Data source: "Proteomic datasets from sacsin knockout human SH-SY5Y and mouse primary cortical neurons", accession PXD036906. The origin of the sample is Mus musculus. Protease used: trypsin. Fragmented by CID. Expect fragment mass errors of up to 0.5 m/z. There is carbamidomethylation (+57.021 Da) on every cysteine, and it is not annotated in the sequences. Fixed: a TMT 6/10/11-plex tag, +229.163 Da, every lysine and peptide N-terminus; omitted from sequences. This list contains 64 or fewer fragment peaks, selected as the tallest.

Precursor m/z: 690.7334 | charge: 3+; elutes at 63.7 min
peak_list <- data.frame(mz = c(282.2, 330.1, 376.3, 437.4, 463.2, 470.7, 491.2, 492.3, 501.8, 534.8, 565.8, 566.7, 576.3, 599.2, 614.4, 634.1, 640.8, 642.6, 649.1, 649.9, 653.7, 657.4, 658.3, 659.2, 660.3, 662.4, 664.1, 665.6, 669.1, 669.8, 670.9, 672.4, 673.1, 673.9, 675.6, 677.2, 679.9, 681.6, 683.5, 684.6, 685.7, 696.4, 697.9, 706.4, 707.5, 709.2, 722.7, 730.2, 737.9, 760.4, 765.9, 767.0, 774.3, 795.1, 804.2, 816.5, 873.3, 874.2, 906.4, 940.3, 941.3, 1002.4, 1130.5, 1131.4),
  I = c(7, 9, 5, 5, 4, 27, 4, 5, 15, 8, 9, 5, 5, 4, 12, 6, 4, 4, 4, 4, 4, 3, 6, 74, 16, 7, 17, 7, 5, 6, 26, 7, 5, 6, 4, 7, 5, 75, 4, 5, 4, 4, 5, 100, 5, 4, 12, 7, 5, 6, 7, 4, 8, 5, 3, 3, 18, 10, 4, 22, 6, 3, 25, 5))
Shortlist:
* ISSSGIVEQPLAPADK (prob. 0.99)
Monoisotopic mass: 2069.1774 Da
Bond coverage: 8 of 15
Protein's organism: Mus musculus
Precursor neutral mass: 2069.178 Da
Residues whose order the peaks leave open: I1-I6, P13-A14, D15-K16
Fragment ions: y2 491.2, y4 659.2, y4^2 330.1, y5 730.2, y7 940.3, y7^2 470.7, y8^2 534.8, y9^2 599.2, b6 774.3, b7 873.3, b8 1002.4, b8^2 501.8, b9 1130.5, b9^2 565.8, b10^2 614.4, b11^2 670.9, b12^2 706.4, y4 isotope 660.3, b7 isotope 874.2, y7 isotope 941.3, b9 isotope 1131.4